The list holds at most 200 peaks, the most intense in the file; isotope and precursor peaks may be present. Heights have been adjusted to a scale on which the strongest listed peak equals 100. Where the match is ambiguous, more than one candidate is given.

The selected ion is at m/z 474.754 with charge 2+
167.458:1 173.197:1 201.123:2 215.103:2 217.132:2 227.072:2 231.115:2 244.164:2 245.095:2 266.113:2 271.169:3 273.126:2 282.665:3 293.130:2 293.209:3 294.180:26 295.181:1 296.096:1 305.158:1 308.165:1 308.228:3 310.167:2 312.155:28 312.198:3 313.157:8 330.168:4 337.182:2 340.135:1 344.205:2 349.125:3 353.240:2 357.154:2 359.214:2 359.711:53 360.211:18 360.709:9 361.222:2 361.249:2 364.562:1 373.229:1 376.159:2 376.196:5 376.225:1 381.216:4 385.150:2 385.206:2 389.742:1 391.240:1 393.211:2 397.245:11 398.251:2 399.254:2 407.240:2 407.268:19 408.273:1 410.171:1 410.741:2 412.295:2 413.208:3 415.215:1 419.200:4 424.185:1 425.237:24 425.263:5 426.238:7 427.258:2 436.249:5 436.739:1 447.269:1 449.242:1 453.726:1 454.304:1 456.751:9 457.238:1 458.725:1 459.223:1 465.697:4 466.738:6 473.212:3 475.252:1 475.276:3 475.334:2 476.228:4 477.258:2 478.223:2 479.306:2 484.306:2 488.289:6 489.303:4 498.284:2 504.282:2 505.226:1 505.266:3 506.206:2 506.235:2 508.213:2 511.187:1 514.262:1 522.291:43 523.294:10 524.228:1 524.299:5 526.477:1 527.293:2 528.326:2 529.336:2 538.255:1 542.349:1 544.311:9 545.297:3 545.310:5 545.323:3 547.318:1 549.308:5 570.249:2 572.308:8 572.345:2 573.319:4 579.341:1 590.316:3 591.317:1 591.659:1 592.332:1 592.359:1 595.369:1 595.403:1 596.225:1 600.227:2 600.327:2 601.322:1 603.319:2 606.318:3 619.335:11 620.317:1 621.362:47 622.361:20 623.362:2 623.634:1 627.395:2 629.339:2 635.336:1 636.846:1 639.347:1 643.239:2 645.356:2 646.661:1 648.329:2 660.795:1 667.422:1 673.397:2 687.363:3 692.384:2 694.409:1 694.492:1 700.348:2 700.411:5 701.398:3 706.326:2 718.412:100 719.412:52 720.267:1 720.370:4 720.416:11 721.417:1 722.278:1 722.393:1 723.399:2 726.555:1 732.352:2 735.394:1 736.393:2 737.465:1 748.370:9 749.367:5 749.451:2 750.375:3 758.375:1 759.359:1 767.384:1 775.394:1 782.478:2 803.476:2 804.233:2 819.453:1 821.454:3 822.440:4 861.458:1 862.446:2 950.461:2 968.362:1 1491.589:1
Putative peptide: ETPVDLFK 0.99
Modified residues: none
Calculated mass: 947.4964 Da
Intensity explained: 60%
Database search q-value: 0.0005
Fragment annotation: int(VD) = 215.103, y2 = 294.180, y2 iso1 = 295.181, int(PVD) = 312.155, int(PVD) iso1 = 313.157, y6^2 = 359.711, y6^2 iso1 = 360.211, y6^2 iso2 = 360.709, y3 = 407.268, y3 iso1 = 408.273, int(PVDL) = 425.237, int(PVDL) iso1 = 426.238, int(VDLF) = 475.252, y4-18 = 504.282, y4-17 = 505.266, y4 = 522.291, y4 iso1 = 523.294, b5-18 = 524.228, y4 iso2 = 524.299, int(PVDLF) = 572.308, y5 = 621.362, y5 iso1 = 622.361, y5 iso2 = 623.362, y6-18 = 700.411, y6-17 = 701.398, y6 = 718.412, y6 iso1 = 719.412, y6 iso2 = 720.416, y6 iso3 = 721.417, y7 = 819.453

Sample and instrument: Sample species: Phocaeicola dorei CL02T00C15. The study asks how Bacteroides species change Clostridioides difficile toxin expression in mixed biofilms. Proteomics compares Phocaeicola (Bacteroides) dorei biofilms grown alone with biofilms co-cultured with C. difficile, three biological replicates each. Recorded for this sample: strain: CL02T00C15; medium: SAB+ broth. Cleaved with trypsin. The instrument used was timsTOF Pro.